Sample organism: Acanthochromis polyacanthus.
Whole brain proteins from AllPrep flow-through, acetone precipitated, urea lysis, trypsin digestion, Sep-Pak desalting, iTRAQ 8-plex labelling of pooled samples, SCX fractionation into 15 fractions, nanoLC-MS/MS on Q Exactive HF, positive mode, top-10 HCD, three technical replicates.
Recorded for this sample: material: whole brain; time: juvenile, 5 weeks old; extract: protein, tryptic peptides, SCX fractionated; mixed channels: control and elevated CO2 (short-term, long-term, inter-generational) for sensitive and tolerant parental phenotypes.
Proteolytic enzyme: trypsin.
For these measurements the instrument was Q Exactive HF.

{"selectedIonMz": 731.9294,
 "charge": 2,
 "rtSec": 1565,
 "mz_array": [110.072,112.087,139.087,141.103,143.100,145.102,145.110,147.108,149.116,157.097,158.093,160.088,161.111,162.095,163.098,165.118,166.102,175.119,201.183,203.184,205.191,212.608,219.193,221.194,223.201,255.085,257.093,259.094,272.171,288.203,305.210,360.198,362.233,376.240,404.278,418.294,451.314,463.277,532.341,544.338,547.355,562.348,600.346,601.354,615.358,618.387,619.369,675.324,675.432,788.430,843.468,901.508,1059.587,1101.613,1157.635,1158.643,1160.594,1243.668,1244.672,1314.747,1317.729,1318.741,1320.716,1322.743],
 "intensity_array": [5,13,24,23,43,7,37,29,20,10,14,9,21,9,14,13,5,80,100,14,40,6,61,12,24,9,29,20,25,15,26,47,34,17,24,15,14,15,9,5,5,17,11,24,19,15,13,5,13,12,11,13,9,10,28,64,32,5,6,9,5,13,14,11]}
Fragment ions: [(175.119, "y1 +R"), (360.198, "y3 +NA"), (788.430, "y7"), (901.508, "y8 +L"), (1101.613, "y10 +TV"), (362.233, "b1 +[+304.2054]-G"), (463.277, "b2 +T"), (562.348, "b3 +V"), (675.432, "b4 +L"), (158.093, "y1-NH3"), (544.338, "b3-H2O"), (112.087, "imm(R-NH3)"), (305.210, "tag ion")]
Top candidate: [+304.2054]-GTVLLSIDNAR (99%)
Elemental formula: C56[13C]7H111N18[15N]O20; Calculated mass: 1461.8458 Da; Matched intensity: 23%; Backbone bonds with an ion: 6 of 10; Observed mass: 1461.844 Da; Order taken from the database: L5-D8, N9-A10